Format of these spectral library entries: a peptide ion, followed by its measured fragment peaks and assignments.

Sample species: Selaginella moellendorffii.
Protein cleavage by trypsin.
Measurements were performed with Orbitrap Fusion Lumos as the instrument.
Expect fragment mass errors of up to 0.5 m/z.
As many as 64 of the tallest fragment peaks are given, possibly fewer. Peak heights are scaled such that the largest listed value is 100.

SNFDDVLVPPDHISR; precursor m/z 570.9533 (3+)
379.30	10	?
411.40	100	y7++
412.32	5	?
444.46	6	?
457.17	7	?
461.02	24	y8++
478.42	12	?
504.00	9	?
511.56	7	?
513.86	11	?
517.63	27	y9++
522.46	5	?
525.61	6	?
534.09	5	?
538.36	6	?
542.77	15	?
544.32	5	?
549.47	26	?
550.55	11	?
552.59	7	?
553.41	13	?
555.52	9	?
558.62	12	?
559.52	16	?
561.60	30	?
562.54	18	?
563.61	5	?
564.43	6	?
591.46	8	?
624.69	12	y11++
625.57	5	?
634.68	8	?
644.50	10	?
661.43	9	b6-NH3
662.51	17	?
663.58	10	?
678.53	6	b6
682.23	33	y12++
684.25	5	?
685.59	5	?
686.50	5	?
711.72	5	?
717.39	6	?
723.53	11	?
724.82	10	?
725.73	9	?
726.80	5	?
734.68	6	?
754.84	8	?
755.76	87	y13++
756.66	14	?
761.56	7	?
762.55	6	?
774.56	8	?
783.11	8	?
790.75	6	?
791.57	10	b7
798.72	10	?
821.66	23	y7
822.69	8	y7 M+1
861.78	9	?
873.65	12	?
890.69	16	b8
891.68	6	b8 M+1
Probability correct: 99%

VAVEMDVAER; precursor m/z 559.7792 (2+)
171.13	5	?
225.28	6	?
229.27	5	?
270.24	9	b3
304.24	8	y2
375.33	17	y3
384.44	4	?
399.31	15	b4
416.70	4	?
431.33	4	?
465.96	3	?
474.74	71	y8++
475.36	32	?
498.99	51	?
502.36	7	?
503.24	4	?
510.51	6	y9++
523.75	3	?
527.34	4	?
528.26	5	?
530.44	21	b5
531.38	4	b5 M+1
535.11	5	?
537.73	5	?
541.18	9	?
542.33	10	?
544.22	4	?
545.13	5	?
546.10	3	?
547.10	4	?
548.14	8	?
549.23	3	?
550.17	42	?
551.18	45	p-H2O++
552.04	8	?
586.30	18	?
589.49	40	y5
590.45	11	y5 M+1
616.27	4	?
619.25	20	?
622.49	5	?
627.55	4	b6-H2O
631.57	7	?
645.47	11	b6
665.02	23	?
698.34	7	?
705.70	6	?
719.85	3	?
720.53	63	y6
721.45	28	y6 M+1
744.53	13	b7
745.52	4	b7 M+1
815.57	9	b8
816.61	4	b8 M+1
832.65	5	?
849.59	100	y7
850.57	34	y7 M+1
878.83	4	?
892.70	4	?
944.74	7	b9
948.66	76	y8
949.66	35	y8 M+1
1019.72	10	y9
1020.82	4	y9 M+1
Probability correct: 99%

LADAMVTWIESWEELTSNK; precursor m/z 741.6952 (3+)
449.44	59	y4
502.30	22	b5
503.41	26	?
576.58	22	?
601.41	54	b6
602.42	25	b6 M+1
603.45	21	?
659.76	21	?
661.05	32	?
668.70	28	y11++
673.60	29	?
686.09	25	?
691.50	47	y6
702.58	36	b12++ or b7
705.77	25	?
714.85	30	?
715.64	30	?
718.68	23	?
721.47	29	?
723.65	95	?
724.65	100	?
727.11	39	?
728.14	43	?
729.84	58	?
730.82	54	?
731.86	24	?
732.78	52	?
733.70	25	?
774.76	22	?
803.82	32	?
812.16	35	y13++
820.59	54	y7
821.43	26	y7 M+1
831.68	39	b14++
838.17	26	?
846.77	26	?
847.76	35	?
848.63	25	?
853.01	37	?
861.32	32	?
867.84	59	?
888.58	61	b8
889.68	27	b8 M+1
903.67	60	?
908.88	22	?
929.79	28	b16-H2O++
938.52	31	b16++
939.12	50	?
946.89	21	?
954.09	22	?
960.53	22	?
961.53	30	?
973.55	33	?
982.08	20	b17++
988.66	27	y8-H2O
1000.00	50	?
1001.64	27	b9
1002.77	24	?
1011.50	27	?
1012.20	26	?
1020.89	37	?
1022.64	22	?
1095.03	32	?
1151.90	26	?
Probability correct: 99%

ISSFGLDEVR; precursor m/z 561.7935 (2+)
403.39	17	y3
449.96	21	?
453.04	83	?
454.03	13	?
461.94	26	y8++
485.50	14	?
488.61	11	?
492.40	13	b5
495.67	12	?
503.57	12	?
505.47	14	y9++
518.41	24	y4
527.36	100	?
528.29	12	?
536.46	11	?
540.20	16	?
541.15	20	?
543.07	14	?
544.10	56	?
545.13	22	?
549.09	28	?
550.19	44	?
550.94	27	?
552.24	28	?
553.16	89	p-H2O++
553.92	47	?
555.07	33	?
555.95	14	?
605.51	15	b6
621.57	14	?
631.51	29	y5
632.50	16	?
649.41	14	?
670.60	14	?
673.74	14	?
674.73	15	?
682.55	21	?
688.54	47	y6
689.54	24	y6 M+1
692.47	27	?
693.58	16	?
699.62	17	?
703.77	15	?
714.56	11	?
720.74	22	?
721.61	16	?
731.61	11	?
732.77	14	?
736.05	15	?
742.11	17	?
743.30	28	?
744.20	12	?
751.60	39	?
756.88	19	?
835.72	20	y7
862.59	59	?
863.55	39	?
864.65	14	?
912.73	14	?
922.67	64	y8
923.61	46	y8 M+1
924.64	15	?
1009.71	23	y9
1010.68	18	y9 M+1
Probability correct: 99%

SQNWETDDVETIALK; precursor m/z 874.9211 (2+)
331.31	18	?
516.39	16	b4
545.50	13	y5
628.49	16	b5-NH3
645.40	16	b5
674.62	26	y6
729.49	8	b6-NH3
758.69	21	?
767.69	38	y13++
773.56	13	?
802.24	8	?
810.51	9	?
817.83	8	?
818.81	8	?
834.29	10	?
837.33	17	?
838.59	11	?
839.77	18	?
842.71	12	?
843.61	11	?
844.65	10	?
848.43	20	?
851.04	9	?
852.12	8	?
856.74	100	?
857.77	55	?
859.27	17	?
860.27	16	?
861.46	14	?
862.45	18	?
863.44	12	?
864.99	7	?
865.96	23	?
866.58	10	?
888.74	19	y8
889.69	9	y8 M+1
935.77	9	?
936.49	12	?
961.15	16	?
976.47	8	b8
978.65	9	?
979.56	8	?
996.58	20	?
1003.77	40	y9
1004.94	12	y9 M+1
1029.80	9	?
1058.77	10	?
1075.69	13	b9
1092.90	25	?
1093.86	11	?
1104.84	94	y10
1105.89	39	y10 M+1
1204.83	10	b10
1215.98	17	?
1233.90	99	y11
1234.87	43	y11 M+1
1400.91	20	b12-H2O
1401.91	10	b12-H2O M+1
1418.93	17	b12
1420.01	45	y12
1420.95	15	y12 M+1
1489.84	9	b13
1534.10	28	y13
1535.16	14	y13 M+1
Probability correct: 99%